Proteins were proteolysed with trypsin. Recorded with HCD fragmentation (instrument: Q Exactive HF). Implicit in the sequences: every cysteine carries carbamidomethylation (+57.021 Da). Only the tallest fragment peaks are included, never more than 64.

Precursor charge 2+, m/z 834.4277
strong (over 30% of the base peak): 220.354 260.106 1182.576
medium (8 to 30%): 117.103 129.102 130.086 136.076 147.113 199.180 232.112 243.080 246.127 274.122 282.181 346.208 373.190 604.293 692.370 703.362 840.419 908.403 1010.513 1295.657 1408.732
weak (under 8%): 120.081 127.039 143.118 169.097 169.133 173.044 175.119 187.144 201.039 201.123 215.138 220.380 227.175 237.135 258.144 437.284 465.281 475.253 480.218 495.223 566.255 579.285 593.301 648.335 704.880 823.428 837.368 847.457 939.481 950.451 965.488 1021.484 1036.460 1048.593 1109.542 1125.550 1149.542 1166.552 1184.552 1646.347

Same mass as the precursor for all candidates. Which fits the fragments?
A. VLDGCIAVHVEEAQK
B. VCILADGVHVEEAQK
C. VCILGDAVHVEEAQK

C, that is, VCILGDAVHVEEAQK. b and y ions with a match: 9 for A, 15 for B and 17 for C.

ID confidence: 99%
Marked peaks: 129.102 y1-H2O | 130.086 y1-NH3 | 147.113 y1 | 199.180 internal IL-CO | 227.175 internal IL | 232.112 a2 | 237.135 internal VH | 246.127 internal CI-CO | 258.144 y2-NH3 | 260.106 b2 | 274.122 internal CI | 346.208 y3 | 373.190 b3 | 475.253 y4 | 495.223 internal HVEE | 604.293 y5 | 648.335 y12^2 | 703.362 y6 | 704.880 y13^2 | 840.419 y7 | 939.481 y8 | 965.488 b9 | 1010.513 y9 | 1125.550 y10 | 1182.576 y11 | 1295.657 y12 | 1408.732 y13